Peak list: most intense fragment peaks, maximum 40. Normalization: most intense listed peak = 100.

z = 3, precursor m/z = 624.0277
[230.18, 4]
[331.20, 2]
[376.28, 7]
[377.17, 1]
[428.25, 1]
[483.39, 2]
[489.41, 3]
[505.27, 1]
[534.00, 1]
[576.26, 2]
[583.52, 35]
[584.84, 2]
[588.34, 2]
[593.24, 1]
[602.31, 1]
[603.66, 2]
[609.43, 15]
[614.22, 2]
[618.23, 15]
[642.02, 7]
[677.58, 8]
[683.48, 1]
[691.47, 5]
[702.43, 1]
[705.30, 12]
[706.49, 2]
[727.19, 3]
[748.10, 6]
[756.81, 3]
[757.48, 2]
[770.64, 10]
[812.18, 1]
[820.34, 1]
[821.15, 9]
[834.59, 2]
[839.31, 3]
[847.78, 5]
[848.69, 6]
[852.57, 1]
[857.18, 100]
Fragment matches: nothing assigned
Proposed sequence: no confident match
Measured neutral mass: 1869.061 Da

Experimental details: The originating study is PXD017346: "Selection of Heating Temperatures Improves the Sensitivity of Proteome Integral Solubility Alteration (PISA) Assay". Derived from Homo sapiens. Sample details: material: cell line lysate. Digestion protease: trypsin. The instrument was Orbitrap Fusion, and the fragmentation method was CID. Fragments were measured at unit resolution, so match them within 0.5 m/z.